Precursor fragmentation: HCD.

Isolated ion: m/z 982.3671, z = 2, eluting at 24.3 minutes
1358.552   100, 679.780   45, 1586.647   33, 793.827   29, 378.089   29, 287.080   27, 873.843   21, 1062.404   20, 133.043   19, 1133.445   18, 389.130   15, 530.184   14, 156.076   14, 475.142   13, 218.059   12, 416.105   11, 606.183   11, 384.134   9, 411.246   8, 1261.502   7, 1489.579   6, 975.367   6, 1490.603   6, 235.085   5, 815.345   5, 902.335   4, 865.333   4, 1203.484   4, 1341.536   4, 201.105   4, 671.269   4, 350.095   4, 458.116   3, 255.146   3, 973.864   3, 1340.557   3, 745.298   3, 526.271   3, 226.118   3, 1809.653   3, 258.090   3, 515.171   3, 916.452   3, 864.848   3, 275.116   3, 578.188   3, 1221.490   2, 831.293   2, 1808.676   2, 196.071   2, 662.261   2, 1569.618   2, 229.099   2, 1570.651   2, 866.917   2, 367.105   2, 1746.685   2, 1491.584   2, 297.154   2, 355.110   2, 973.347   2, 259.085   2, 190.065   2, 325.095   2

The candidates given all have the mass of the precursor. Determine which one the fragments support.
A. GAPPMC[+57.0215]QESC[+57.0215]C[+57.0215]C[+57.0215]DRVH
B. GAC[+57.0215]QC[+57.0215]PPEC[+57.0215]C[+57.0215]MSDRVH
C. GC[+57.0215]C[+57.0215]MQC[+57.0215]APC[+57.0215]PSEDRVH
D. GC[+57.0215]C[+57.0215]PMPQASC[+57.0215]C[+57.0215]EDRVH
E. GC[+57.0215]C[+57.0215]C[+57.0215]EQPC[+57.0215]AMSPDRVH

(D)
Matched b and y ions: 6 for A, 5 for B, 11 for C, 22 for D and 11 for E.

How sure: 99%
Matched peaks:
* 133.043 = imm. C(cam)
* 156.076 = y1
* 190.065 = a2
* 201.105 = PM-CO internal
* 218.059 = b2
* 226.118 = PQ internal
* 229.099 = PM internal
* 255.146 = y2
* 258.090 = C[+57.0215]P internal
* 297.154 = PQA internal
* 350.095 = a3
* 378.089 = b3
* 389.130 = C[+57.0215]PM internal
* 411.246 = y3
* 475.142 = b4
* 526.271 = y4
* 578.188 = a5
* 606.183 = b5
* 671.269 = y11-NH3++
* 679.780 = y11++
* 745.298 = y12++
* 793.827 = y13++
* 815.345 = y6
* 831.293 = b7
* 865.333 = y14-NH3++
* 873.843 = y14++
* 902.335 = b8
* 975.367 = y7
* 1062.404 = y8
* 1133.445 = y9
* 1261.502 = y10
* 1341.536 = y11-NH3
* 1358.552 = y11
* 1569.618 = y13-NH3
* 1586.647 = y13
* 1746.685 = y14